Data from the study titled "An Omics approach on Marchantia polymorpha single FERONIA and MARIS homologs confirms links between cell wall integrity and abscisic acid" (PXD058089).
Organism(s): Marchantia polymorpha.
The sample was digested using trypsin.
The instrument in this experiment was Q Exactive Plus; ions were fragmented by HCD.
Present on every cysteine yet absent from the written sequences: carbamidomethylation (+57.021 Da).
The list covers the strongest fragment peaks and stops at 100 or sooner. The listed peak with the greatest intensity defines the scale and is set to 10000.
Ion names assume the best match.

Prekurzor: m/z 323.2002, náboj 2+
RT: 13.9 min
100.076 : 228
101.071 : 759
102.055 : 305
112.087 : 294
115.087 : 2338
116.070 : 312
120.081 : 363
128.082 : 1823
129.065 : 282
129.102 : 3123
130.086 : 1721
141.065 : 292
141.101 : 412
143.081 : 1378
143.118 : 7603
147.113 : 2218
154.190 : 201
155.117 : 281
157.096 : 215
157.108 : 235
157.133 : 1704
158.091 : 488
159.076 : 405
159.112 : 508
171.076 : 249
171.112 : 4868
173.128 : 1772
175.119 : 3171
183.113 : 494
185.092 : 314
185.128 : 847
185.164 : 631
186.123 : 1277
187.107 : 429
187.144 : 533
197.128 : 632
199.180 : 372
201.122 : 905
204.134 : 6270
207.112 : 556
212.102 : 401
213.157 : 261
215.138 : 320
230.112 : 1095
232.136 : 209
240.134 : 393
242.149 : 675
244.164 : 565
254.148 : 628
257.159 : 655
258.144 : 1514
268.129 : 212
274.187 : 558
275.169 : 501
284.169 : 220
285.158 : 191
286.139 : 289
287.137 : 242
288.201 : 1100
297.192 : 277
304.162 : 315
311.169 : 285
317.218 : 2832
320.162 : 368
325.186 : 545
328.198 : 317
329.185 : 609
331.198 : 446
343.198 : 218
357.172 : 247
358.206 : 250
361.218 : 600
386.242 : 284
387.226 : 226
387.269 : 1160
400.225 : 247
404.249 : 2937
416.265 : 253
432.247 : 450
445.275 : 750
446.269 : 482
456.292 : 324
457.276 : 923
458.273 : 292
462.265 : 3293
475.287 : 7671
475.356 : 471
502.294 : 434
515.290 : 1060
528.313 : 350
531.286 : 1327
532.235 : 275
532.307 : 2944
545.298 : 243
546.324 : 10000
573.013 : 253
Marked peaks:
y6: 546.32
y5: 475.29
a2: 143.12
y2: 204.13
b2: 171.11
y1-H2O: 129.10
y4: 404.25
y3: 317.22
int. AA-CO: 115.09
y1: 147.11
int. SL-CO: 173.13
y1-NH3: 130.09
int. SLG: 258.14
int. AA: 143.08
y2-H2O: 186.12
int. AAS: 230.11
y5-H2O: 457.28
int. SL: 201.12
b3: 242.15
b4: 329.19
int. SL-H2O: 183.11
y2-NH3: 187.11
int. AS: 159.08
int. AAS-H2O: 212.10
int. SLG-H2O: 240.13
y6-H2O: 528.31
int. AS-H2O: 141.07
b4-H2O: 311.17
y4-H2O: 386.24
y4-NH3: 387.23
int. AASL: 343.20
Proposed peptide: VAASLGK
Est. probability: 98%
Other candidates: none
Modifications: none
Chemical formula: C28H52N8O9
Theoretical neutral mass: 644.3857 Da
Mass error: +0.2 ppm
Backbone bonds with an ion: 6 of 6
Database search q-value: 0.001
Protein match: Stress-response A/B barrel domain-containing protein (AXG93_3128s1120, A0A176WGP8)
Residues: 28-34
Species: Marchantia polymorpha
Residues the ladder does not order: none